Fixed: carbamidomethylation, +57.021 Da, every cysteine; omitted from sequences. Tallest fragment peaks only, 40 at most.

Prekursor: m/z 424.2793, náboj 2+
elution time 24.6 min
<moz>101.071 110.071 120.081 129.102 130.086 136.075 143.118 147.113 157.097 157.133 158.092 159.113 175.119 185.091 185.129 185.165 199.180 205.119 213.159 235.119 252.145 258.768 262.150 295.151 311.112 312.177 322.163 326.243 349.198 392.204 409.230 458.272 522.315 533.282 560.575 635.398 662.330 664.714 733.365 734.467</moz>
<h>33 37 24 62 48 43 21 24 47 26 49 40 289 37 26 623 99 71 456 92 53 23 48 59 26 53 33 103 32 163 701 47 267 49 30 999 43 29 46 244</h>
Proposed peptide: IVIIPHR, probability 0.99
Theoretical neutral mass: 846.5440 Da
Error: +0.1 ppm
Matched intensity: 80%
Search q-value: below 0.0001
Source protein: Phosphoesterase, RecJ domain protein (Fjoh_2370, A5FHC2)
Location: 19-25
Species: Flavobacterium johnsoniae
Measured neutral mass: 846.544 Da
Order taken from the database: none
Peak labels:
m/z 110.071: immonium H
m/z 158.092: y(1)-NH3
m/z 175.119: y(1)
m/z 185.165: a(2)
m/z 213.159: b(2)
m/z 235.119: int. PH
m/z 295.151: y(2)-NH3
m/z 312.177: y(2)
m/z 326.243: b(3)
m/z 392.204: y(3)-NH3
m/z 409.230: y(3)
m/z 522.315: y(4)
m/z 635.398: y(5)
m/z 734.467: y(6)

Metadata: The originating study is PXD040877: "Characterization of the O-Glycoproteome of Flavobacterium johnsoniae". The sample is from Flavobacterium johnsoniae UW101. Experimental condition: strain: UW101; extract: SDS-PAGE gel bands, trypsin digest. The digestion used trypsin. Analysis was carried out on Orbitrap Fusion Lumos.